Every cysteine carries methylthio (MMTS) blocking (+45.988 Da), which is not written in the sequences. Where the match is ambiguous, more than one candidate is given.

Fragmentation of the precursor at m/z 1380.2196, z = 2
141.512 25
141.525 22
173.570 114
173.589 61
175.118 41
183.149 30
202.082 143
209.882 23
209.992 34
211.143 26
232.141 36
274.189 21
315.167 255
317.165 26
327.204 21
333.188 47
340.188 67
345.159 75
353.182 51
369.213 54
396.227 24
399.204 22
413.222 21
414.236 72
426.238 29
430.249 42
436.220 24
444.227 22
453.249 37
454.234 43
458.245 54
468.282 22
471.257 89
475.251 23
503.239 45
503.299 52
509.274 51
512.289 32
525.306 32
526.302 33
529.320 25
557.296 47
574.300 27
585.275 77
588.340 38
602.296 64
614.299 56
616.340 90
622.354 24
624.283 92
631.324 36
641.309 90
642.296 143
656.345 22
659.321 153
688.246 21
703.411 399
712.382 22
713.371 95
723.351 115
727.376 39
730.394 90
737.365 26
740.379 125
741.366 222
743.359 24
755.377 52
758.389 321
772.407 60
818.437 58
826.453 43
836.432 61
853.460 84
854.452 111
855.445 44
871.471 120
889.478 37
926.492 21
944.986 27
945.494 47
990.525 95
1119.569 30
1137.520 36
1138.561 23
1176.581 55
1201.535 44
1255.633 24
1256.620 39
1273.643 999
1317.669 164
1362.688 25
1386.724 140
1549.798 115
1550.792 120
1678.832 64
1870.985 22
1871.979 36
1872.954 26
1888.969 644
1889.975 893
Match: SNLVGMGVIPLEYLPGETADSLGLTGR
P(correct): 99%
Competing matches: none
Chemical formula: C121H199N31O40S
Calculated monoisotopic mass: 2758.4211 Da
Error: +1.3 ppm
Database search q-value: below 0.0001
Neutral mass: 2758.425 Da
Assigned peaks: 175.118 y(1), 183.149 internal IP-CO, 202.082 b(2), 211.143 internal IP, 232.141 y(2), 315.167 b(3), 327.204 internal NLV, 333.188 y(3), 340.188 internal PLE, 345.159 internal VGMG, 396.227 b(4)-H2O, 414.236 b(4), 453.249 b(5)-H2O, 454.234 b(5)-NH3, 471.257 b(5), 503.299 y(5), 574.300 a(6), 585.275 b(6)-NH3, 602.296 b(6), 616.340 internal PLEYL, 631.324 a(7), 641.309 b(7)-H2O, 642.296 b(7)-NH3, 659.321 b(7), 703.411 y(7), 730.394 a(8), 740.379 b(8)-H2O, 741.366 b(8)-NH3, 758.389 b(8), 818.437 y(8), 853.460 b(9)-H2O, 854.452 b(9)-NH3, 871.471 b(9), 889.478 y(9), 944.986 y(18)++, 945.494 y(18)++ iso1, 990.525 y(10), 1119.569 y(11), 1176.581 y(12), 1255.633 y(13)-H2O, 1256.620 y(13)-NH3, 1273.643 y(13), 1386.724 y(14), 1549.798 y(15), 1550.792 y(15) iso1, 1678.832 y(16), 1888.969 y(18), 1889.975 y(18) iso1

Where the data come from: The sample is from Mus musculus. The sample: material: lacrimal gland; strain: NOR/LtJ (NOD-derived); health: Sjögren's disease model (dry eye); time: 38 weeks of age; extract: urea lysate, S-Trap tryptic digest. The peptides result from digestion with trypsin. Fragment spectra were generated by HCD and measured on Orbitrap Fusion ETD.